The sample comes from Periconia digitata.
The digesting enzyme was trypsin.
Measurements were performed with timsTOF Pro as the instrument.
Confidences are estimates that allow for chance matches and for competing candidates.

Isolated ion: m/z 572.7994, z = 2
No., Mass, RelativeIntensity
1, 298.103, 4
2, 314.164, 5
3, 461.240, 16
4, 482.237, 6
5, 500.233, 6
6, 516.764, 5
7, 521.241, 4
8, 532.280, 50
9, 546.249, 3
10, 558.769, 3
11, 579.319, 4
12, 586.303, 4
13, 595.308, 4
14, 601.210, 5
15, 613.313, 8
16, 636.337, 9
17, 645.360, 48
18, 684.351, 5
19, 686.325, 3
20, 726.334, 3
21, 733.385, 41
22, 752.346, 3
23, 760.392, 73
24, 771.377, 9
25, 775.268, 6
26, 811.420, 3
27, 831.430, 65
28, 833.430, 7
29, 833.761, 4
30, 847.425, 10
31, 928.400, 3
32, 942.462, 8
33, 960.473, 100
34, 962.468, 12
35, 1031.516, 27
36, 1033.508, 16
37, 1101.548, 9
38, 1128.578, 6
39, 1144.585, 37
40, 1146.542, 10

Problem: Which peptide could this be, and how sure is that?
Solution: LAEADIASQAR (secure)

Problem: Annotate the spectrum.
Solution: 960.473 -> y9 | 760.392 -> y7 | 831.430 -> y8 | 532.280 -> y5 | 645.360 -> y6 | 1144.585 -> parent | 1031.516 -> y10 | 461.240 -> y4 | 771.377 -> b8 | 613.313 -> b6 | 942.462 -> y9-H2O | 500.233 -> b5 | 684.351 -> b7 | 314.164 -> b3 | 595.308 -> b6-H2O

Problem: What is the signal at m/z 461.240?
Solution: The signal at m/z 461.240 is annotated y4: the last 4 residues (SQAR), charge 1+.

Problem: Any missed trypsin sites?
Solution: No site was missed.

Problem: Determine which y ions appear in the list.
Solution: y4, y5, y6, y7, y8, y9 and y10.

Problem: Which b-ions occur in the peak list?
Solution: b3, b5, b6, b7 and b8.